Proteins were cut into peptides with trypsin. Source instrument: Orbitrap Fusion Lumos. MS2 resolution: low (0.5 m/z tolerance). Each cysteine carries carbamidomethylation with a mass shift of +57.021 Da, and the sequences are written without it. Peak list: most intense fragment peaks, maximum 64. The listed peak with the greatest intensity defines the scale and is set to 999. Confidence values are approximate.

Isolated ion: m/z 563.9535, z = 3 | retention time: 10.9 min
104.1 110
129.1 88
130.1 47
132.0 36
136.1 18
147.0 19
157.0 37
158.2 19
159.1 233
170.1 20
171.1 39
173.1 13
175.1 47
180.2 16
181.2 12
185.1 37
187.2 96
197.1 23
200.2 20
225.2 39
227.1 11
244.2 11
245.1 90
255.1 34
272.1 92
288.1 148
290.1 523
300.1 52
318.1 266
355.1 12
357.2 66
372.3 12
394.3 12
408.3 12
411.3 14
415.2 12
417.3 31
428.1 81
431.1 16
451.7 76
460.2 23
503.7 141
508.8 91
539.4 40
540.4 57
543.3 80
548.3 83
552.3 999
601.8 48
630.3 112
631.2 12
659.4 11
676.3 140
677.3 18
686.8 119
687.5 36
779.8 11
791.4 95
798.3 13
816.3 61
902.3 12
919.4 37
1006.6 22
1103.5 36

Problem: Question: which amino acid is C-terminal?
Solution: It is arginine (R).

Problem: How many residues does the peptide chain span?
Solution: Its length is 14 residues.

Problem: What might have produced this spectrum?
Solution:
  MWLGVPSQDKMEIR [0.99]

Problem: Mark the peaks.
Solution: 104.1: imm M; 157.0: y1-H2O; 159.1: imm W; 175.1: y1; 288.1: y2; 290.1: a2; 300.1: b2-H2O; 318.1: b2; 417.3: y3; 503.7: y8++; 543.3: y9-H2O++; 548.3: y4; 552.3: y9++; 601.8: y10++; 630.3: y11++; 676.3: y5; 677.3: y5 isotope; 686.8: y12++; 791.4: y6; 919.4: y7; 1006.6: y8; 1103.5: y9

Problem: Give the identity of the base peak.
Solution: The signal at m/z 552.3 is annotated y9++: the last 9 residues (PSQDKMEIR), charge 2+.

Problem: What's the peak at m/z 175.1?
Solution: Ion: y1. m/z: 175.1. Corresponds to the last residue (R), charge 1+.

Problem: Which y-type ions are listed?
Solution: y1, y2, y3, y4, y5, y6, y7, y8, y9, y10, y11 and y12.